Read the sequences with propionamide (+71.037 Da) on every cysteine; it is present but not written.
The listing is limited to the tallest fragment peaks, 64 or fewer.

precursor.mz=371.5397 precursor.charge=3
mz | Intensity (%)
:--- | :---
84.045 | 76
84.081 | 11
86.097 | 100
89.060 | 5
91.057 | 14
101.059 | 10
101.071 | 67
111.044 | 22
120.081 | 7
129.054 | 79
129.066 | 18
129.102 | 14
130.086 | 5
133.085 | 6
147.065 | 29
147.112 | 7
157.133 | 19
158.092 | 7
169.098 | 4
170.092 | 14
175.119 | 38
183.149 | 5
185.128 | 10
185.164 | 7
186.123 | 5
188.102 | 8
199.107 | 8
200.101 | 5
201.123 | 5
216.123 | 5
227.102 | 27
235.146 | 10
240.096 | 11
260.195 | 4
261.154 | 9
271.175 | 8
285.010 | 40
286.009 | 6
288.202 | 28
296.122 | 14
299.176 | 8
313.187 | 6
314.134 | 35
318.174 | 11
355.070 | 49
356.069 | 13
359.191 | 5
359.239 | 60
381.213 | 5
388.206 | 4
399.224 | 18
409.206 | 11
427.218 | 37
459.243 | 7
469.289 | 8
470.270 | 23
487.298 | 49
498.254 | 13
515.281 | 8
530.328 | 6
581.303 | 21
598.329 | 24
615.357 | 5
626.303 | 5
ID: PESLAQQALR
ID confidence: confident
PTMs: none; Theoretical neutral mass: 1111.5986 Da; Explained intensity: 58%; Bonds covered: 8 of 9; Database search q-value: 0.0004; Species: Bos taurus; Peptide ends: one end was not made by the enzyme
Peaks accounted for: imm. E-H2O (84.045), imm. L/I (86.097), imm. Q (101.071), internal LA-CO (157.133), y1-NH3+ (158.092), y1+ (175.119), internal LA (185.128), a2+ (199.107), internal AQ (200.101), internal SL (201.123), b2+ (227.102), y2-NH3+ (271.175), y2+ (288.202), b3-H2O+ (296.122), internal LAQ (313.187), b3+ (314.134), y3+ (359.239), a4+ (399.224), b4-H2O+ (409.206), b4+ (427.218), y4-H2O+ (469.289), y4-NH3+ (470.270), y4+ (487.298), b5+ (498.254), y5-NH3+ (598.329), y5+ (615.357)

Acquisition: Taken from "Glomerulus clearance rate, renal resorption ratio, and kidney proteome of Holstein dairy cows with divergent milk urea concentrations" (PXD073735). Taxonomy: Bos taurus. Experimental condition: strain: German Holstein; material: kidney cortex and medulla; medium: total mixed ration, 15% crude protein. The protein sample was treated with trypsin for digestion. Analysis was carried out on Q Exactive HF.